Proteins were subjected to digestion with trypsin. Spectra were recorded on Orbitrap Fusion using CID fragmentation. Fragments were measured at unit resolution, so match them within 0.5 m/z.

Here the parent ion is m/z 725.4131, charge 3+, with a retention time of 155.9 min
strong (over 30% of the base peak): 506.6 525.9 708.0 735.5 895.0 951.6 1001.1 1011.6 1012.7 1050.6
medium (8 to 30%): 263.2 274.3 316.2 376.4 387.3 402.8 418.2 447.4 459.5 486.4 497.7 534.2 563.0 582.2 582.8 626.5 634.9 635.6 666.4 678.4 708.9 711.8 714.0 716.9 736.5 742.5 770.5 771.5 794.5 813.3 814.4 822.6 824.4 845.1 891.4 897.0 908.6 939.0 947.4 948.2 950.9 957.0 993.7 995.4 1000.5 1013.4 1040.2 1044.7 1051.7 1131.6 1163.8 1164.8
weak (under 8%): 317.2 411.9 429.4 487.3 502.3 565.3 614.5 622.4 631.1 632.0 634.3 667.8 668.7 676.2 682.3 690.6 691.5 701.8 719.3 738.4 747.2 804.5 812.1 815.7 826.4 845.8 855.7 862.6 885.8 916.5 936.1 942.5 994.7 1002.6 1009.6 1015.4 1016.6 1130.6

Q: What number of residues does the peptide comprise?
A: Length: 18 residues.

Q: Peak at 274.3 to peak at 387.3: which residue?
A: The gap comes to 113.0. The residue that fits is leucine or isoleucine (L/I), residue mass 113.1.

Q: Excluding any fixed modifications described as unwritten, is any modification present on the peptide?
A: Yes. Mods: a TMT 6/10/11-plex tag on the N-terminus.

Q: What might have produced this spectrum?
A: [TMT6plex]-GMFGISIDLPTAQQVLVR (prob. 99%)

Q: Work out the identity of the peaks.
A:
y_9^2+: 506.6
b_15^2+: 895.0
y_9: 1011.6
b_12-18^2+: 708.0
b_5: 735.5
b_8^2+: 525.9
b_8: 1050.6
b_9: 1163.8
b_8 isotope: 1051.7
b_9 isotope: 1164.8
y_2: 274.3
y_3: 387.3
b_5 isotope: 736.5
y_6: 742.5
y_4: 486.4
y_10^2+: 563.0
b_12^2+: 716.9
b_6: 822.6
b_14^2+: 845.1
b_2: 418.2
a_6: 794.5
b_3: 565.3
b_6-18: 804.5
b_4: 622.4
y_5: 614.5
y_4 isotope: 487.3

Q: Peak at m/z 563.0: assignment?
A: The ion at m/z 563.0 is y_10^2+, corresponding to the last 10 residues (LPTAQQVLVR), charge 2+.

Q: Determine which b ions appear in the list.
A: b2, b3, b4, b5, b6, b8, b9, b12, b14 and b15.

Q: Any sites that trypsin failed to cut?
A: Missed sites: 0.

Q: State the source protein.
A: Uncharacterized protein (PAPYR_7484, A0ABQ8UD26), residues 185 to 202; the same sequence is also encoded elsewhere (other genes: 1).